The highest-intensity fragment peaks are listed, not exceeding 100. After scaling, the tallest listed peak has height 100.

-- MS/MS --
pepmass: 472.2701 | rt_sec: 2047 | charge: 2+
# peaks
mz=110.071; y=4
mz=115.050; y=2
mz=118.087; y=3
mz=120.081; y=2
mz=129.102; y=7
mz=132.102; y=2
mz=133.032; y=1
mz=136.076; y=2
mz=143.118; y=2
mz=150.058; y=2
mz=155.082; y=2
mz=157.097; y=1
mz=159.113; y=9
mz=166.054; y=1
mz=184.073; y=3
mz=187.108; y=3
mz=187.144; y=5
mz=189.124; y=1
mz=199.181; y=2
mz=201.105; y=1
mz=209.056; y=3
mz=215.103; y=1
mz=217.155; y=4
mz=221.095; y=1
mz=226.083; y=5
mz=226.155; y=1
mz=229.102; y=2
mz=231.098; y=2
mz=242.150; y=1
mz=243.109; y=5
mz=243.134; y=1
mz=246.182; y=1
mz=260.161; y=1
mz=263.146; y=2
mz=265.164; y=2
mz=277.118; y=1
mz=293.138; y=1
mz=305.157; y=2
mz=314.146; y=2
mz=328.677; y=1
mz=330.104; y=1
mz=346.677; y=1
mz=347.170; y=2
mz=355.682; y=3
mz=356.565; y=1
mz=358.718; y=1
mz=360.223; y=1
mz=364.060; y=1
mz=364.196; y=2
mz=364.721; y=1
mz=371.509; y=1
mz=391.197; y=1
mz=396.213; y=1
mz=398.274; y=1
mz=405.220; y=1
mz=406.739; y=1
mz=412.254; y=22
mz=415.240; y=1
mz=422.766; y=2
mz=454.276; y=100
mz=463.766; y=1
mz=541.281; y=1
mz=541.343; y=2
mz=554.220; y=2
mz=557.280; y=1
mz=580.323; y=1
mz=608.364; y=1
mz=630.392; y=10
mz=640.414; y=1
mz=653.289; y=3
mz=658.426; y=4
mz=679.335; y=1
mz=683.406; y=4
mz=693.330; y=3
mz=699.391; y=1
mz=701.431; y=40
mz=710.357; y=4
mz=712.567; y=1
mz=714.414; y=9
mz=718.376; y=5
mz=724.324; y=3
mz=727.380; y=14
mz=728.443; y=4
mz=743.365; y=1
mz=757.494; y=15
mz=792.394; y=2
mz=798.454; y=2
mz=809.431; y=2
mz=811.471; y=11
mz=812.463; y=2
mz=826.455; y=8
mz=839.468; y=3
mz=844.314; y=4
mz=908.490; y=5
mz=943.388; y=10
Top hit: NQASRVAVV
Est. probability: 99%
Could also be: none in contention
Monoisotopic mass: 942.5247 Da
Matched intensity: 29%
Bonds covered: 6 of 8
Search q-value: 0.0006
Protein's organism: Homo sapiens
Neutral mass: 942.526 Da
Order not fixed by the main ion series: N1-Q2, S4-R5
Matched peaks: 118.087 y1, 217.155 y2, 630.392 y6, 701.431 y7, 243.109 b2, 314.146 b3, 557.280 b5, 328.677 b6²⁺, 727.380 b7, 364.196 b7²⁺, 826.455 b8, 811.471 y8-H2O, 812.463 y8-NH3, 406.739 y8-NH3²⁺, 226.083 b2-NH3, 710.357 b7-NH3, 355.682 b7-NH3²⁺, 809.431 b8-NH3, 405.220 b8-NH3²⁺, 699.391 a7, 798.454 a8

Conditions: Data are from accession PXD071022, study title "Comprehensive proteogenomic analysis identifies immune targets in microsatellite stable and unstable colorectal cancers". The sample comes from Homo sapiens. Sample conditions: material: primary tumor tissue (colon); clinical group: colorectal adenocarcinoma; extract: HLA class I peptides (W6/32 immunoprecipitation). There was no protease digestion in this experiment. The experiment used Orbitrap Ascend as its mass spectrometer.